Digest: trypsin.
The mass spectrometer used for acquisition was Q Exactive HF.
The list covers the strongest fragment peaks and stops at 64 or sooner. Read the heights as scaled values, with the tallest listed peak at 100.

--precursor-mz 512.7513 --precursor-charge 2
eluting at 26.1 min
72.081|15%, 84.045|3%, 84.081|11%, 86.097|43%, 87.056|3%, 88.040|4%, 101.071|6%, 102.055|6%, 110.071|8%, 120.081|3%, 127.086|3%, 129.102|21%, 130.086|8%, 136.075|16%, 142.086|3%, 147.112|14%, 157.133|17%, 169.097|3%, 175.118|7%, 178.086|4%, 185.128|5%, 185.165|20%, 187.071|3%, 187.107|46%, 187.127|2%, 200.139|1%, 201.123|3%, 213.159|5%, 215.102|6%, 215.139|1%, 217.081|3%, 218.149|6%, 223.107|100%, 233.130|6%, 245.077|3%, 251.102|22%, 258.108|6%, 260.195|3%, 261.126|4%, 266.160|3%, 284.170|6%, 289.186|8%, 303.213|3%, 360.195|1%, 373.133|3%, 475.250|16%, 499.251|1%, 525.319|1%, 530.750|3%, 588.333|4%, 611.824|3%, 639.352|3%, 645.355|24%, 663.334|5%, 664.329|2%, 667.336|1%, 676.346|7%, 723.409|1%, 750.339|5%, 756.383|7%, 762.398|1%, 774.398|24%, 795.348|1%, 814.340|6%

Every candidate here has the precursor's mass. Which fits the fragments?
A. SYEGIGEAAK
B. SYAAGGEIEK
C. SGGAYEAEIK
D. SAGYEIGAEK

Which one? A, SYEGIGEAAK.

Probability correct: 99%
Matched peaks:
- 84.045: immonium E-H2O
- 84.081: immonium K-NH3
- 86.097: immonium L/I
- 102.055: immonium E
- 129.102: y1-H2O
- 130.086: y1-NH3
- 136.075: immonium Y
- 147.112: y1
- 187.071: int EG
- 200.139: y2-H2O
- 201.123: y2-NH3
- 218.149: y2
- 223.107: a2
- 251.102: b2
- 258.108: int GEA
- 289.186: y3
- 475.250: y5
- 588.333: y6
- 645.355: y7
- 756.383: y8-H2O
- 774.398: y8